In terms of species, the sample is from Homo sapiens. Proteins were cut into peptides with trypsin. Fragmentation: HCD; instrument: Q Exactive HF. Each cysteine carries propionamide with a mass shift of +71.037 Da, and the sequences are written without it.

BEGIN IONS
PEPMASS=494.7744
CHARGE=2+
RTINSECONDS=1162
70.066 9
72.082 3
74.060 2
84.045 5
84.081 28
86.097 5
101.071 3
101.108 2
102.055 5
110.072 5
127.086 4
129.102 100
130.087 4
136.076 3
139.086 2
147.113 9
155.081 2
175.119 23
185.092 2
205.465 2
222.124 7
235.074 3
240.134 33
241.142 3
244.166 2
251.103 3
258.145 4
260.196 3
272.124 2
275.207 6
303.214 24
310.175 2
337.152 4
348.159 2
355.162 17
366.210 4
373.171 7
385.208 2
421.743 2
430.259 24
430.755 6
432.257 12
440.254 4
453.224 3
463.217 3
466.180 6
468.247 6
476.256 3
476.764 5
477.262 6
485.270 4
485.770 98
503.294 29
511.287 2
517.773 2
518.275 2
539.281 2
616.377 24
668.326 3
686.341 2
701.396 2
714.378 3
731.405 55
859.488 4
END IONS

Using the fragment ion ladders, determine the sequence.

In neutral form, the 2+ precursor at m/z 494.7744 has a mass of 987.534 Da.

y ladder (C-terminus first), start = water + proton (19.018):
y1 175.119: +156.101 = R
y2 303.214: +128.095 = K
y3 432.257: +129.043 = E
y4 503.294: +71.037 = A
y5 616.377: +113.083 = L/I
y6 731.405: +115.028 = D
Last y -> MH+ (whole peptide): 257.14 = a gap, perhaps E + K, or R + T

b-ion series, N-terminus onward, starting at 1.007 (a proton):
b2 258.145: +257.138 = a gap, perhaps E + K, or R + T
b3 373.171: +115.026 = D
b 686.341: +313.170 = a gap of unknown composition
Difference between MH+ less water and the last b ion: 284.19 = a gap, perhaps K + R

The steps fix <257.138>DLAEKR, where a mass stands for residues that they leave open. L stands for leucine or isoleucine, which have the same mass.

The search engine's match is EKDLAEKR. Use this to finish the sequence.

EK accounts for the 257.138 gap (calc. 257.138).
Whole peptide: calculated 987.535 Da, measured 987.534.

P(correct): 0.99
Peaks accounted for: 485.77: parent-18(2+); 731.41: y6; 240.13: b2-18; 503.29: y4; 84.08: Imm-K-17; 303.21: y2; 616.38: y5; 175.12: y1; 355.16: b3-18; 432.26: y3; 373.17: b3; 468.25: b4-18; 84.05: Imm-E-18; 102.06: a1; 86.10: Imm-L/I; 258.15: b2; 366.21: y6(2+); 668.33: b6-18; 714.38: y6-17; 101.11: Imm-K; 539.28: b5-18; 686.34: b6; 421.74: y7-17(2+)